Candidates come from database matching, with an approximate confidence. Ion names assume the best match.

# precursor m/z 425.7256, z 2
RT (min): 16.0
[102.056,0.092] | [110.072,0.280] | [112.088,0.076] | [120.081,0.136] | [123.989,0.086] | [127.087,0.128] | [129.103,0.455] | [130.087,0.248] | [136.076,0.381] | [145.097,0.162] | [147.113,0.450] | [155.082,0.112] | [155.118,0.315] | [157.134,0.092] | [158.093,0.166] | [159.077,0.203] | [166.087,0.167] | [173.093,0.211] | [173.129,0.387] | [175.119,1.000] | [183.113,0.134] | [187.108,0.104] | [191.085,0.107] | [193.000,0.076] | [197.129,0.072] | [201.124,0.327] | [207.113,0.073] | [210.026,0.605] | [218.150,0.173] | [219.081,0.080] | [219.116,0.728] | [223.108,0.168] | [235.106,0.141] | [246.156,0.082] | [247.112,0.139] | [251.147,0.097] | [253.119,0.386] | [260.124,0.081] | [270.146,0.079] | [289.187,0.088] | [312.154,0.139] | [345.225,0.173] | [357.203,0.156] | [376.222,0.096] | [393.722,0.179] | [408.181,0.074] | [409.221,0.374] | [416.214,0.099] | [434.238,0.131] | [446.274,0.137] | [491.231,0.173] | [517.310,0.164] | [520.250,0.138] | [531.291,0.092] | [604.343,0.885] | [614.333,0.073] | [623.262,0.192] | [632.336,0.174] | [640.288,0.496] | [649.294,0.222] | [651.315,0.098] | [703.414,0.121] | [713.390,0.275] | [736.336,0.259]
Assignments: y1 +R 175.119, y2 +A 246.156, y3 +V 345.225, y4 +T 446.274, y5 +A 517.310, y6 +S 604.343, y7 +V 703.414, b2 +M[+15.9949]V 247.112, y1-NH3 158.093, b2-CH4SO 183.113, b3-CH4SO 270.146, a2 219.116, SAT internal 260.124, immonium R-NH3 112.088
First choice: M[+15.9949]VSATVAR
Confidence: almost certain
Mass error: -1.4 ppm; Explained intensity: 29%; Cleavages seen: 7 of 7; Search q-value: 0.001; Species: Homo sapiens; Cleavage: one end was not made by the enzyme; Residues whose order the peaks leave open: none

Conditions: The sample under study is from Homo sapiens. Sample conditions: run type: pooled QC; method: Q Exactive HF-X, label-free data-dependent acquisition, unfractionated. The digesting enzyme was trypsin. The fragments were produced by HCD.